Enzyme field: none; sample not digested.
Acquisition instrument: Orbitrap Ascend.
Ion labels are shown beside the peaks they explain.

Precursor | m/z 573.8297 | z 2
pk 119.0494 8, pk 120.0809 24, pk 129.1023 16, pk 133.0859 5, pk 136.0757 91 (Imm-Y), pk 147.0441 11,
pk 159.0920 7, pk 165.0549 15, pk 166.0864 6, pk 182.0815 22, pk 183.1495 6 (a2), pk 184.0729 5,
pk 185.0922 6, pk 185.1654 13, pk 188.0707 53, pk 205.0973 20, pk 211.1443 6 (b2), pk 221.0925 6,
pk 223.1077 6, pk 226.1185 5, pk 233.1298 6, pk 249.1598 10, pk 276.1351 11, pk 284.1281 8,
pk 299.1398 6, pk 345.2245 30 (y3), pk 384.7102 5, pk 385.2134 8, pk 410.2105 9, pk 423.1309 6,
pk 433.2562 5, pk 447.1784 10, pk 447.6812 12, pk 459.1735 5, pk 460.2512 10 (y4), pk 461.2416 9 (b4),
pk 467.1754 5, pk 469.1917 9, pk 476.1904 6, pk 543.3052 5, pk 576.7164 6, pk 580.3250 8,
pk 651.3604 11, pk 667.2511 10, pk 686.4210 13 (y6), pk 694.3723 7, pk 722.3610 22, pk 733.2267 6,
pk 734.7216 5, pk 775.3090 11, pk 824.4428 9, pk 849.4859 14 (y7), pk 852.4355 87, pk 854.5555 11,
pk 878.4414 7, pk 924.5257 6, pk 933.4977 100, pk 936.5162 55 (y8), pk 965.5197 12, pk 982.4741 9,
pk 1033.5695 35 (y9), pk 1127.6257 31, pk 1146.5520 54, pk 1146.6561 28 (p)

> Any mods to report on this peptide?
None.

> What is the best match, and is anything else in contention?
LPSYIIDVRA [99%]

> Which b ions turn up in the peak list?
b2 and b4.

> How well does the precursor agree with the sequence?
The error is +0.3 ppm relative to the theoretical m/z of 573.8295.